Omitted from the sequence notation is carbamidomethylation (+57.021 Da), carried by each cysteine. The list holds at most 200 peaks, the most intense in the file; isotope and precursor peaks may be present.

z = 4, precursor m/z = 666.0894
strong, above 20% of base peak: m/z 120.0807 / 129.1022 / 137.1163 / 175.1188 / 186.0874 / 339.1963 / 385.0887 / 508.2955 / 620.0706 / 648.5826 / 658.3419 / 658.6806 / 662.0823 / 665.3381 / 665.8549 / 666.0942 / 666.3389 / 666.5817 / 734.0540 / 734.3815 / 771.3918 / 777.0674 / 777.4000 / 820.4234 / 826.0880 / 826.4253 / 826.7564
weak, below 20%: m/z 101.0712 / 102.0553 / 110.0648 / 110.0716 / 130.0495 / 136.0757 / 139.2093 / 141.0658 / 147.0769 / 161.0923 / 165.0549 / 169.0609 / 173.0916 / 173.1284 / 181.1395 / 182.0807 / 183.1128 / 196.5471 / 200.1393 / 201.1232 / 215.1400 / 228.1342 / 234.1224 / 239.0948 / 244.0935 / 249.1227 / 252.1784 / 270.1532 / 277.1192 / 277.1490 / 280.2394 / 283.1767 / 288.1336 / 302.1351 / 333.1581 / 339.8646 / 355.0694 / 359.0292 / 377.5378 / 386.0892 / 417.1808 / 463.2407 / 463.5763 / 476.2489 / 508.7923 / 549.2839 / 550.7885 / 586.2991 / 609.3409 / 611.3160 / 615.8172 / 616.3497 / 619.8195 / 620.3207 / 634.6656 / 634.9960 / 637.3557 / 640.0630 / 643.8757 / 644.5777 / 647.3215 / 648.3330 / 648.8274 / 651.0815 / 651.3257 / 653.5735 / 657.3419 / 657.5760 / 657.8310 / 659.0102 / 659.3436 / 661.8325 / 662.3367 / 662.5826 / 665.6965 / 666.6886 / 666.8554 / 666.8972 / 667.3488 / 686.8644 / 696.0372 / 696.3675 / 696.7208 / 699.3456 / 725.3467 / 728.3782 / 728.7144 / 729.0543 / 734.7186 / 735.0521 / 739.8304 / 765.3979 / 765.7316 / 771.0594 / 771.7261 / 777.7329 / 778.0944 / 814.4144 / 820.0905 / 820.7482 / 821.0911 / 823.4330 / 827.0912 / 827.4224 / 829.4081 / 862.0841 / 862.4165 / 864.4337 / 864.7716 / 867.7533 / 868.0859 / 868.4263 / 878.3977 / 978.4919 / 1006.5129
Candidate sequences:
1) ANFENLAKEKEQEDRRKAEAER 90%
Modifications: none
Molecular formula: C110H181N37O40
Precursor mass error: +0.7 ppm
Bond coverage: 11 of 21
Protein match: Src substrate cortactin (CTTN, Q14247)
Species: Homo sapiens
Observed mass: 2660.328 Da
Order not shown by the fragments: K8-E11, Q12-E13, R15-E21
Fragment annotation: 101.0712 = Imm-Q | 102.0553 = Imm-E | 120.0807 = Imm-F | 169.0609 = b2-NH3 | 175.1188 = y1 | 186.0874 = b2 | 333.1581 = b3 | 339.1963 = y8 3+ | 377.5378 = y9 3+ | 463.2407 = y11 3+ | 463.5763 = y11 3+ 13C | 508.2955 = y8 2+ | 508.7923 = y8 2+ 13C | 619.8195 = y20 4+ | 620.0706 = y20 4+ 13C | 620.3207 = y20 4+ 13C2 | 634.6656 = y15 3+ | 634.9960 = y15 3+ 13C | 648.3330 = y21 4+ | 648.5826 = y21 4+ 13C | 648.8274 = y21 4+ 13C2 | 658.3419 = y16 3+ | 658.6806 = y16 3+ 13C | 659.0102 = y16 3+ 13C2 | 659.3436 = y16 3+ 13C3 | 661.8325 = prec-NH3 4+ | 662.0823 = prec-NH3 4+ 13C | 662.3367 = prec-NH3 4+ 13C2 | 662.5826 = prec-NH3 4+ 13C3 | 696.0372 = y17 3+ | 696.3675 = y17 3+ 13C | 734.0540 = y18 3+ | 777.0674 = y19 3+ | 777.4000 = y19 3+ 13C | 777.7329 = y19 3+ 13C2 | 814.4144 = y13-NH3 2+ | 826.0880 = y20 3+ | 826.4253 = y20 3+ 13C | 826.7564 = y20 3+ 13C2 | 827.0912 = y20 3+ 13C3 | 978.4919 = y16-NH3 2+

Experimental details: The sample comes from Homo sapiens. Sample conditions: strain: MCF-7; material: cell lysate; method: SILAC, Q Exactive; silac pair: MCF-7 vs MCF-7 control. Digestion enzyme: trypsin. Fragment ions were generated by HCD.